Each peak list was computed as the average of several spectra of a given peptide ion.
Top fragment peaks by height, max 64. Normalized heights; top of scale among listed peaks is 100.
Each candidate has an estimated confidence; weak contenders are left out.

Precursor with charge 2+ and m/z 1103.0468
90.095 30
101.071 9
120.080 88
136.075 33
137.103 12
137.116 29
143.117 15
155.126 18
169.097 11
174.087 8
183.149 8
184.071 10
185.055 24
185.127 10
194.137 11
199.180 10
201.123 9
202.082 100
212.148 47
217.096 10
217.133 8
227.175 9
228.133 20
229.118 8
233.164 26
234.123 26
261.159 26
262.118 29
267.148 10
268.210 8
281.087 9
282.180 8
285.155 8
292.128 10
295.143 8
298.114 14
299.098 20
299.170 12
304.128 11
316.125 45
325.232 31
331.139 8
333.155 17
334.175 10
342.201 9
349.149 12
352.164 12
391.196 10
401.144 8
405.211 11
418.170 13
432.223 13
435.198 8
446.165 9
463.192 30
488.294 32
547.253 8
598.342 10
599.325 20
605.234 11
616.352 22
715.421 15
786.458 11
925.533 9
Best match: NSNFFGLVDGLNFAVQ(deam)YLGK(deam)
Reliability: 35%
Could also be: NSNFFGLVDGLN(deam)FAVQYLGK(deam) 20%; other 45%
Explained peaks, taking the likeliest candidate:
120.080 immonium F
136.075 immonium Y
174.087 a_2
184.071 b_2-H2O
185.055 b_2-NH3
202.082 b_2
285.155 internal-GLN
298.114 b_3-H2O
299.098 b_3-NH3
316.125 b_3
331.139 internal-SNF-H2O
333.155 internal-NFA
334.175 internal-YLG
349.149 internal-SNF
352.164 internal-FFG
432.223 internal-GLNF
435.198 a_4
446.165 b_4-NH3
463.192 b_4

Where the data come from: Sample from Escherichia coli. These are HCD spectra.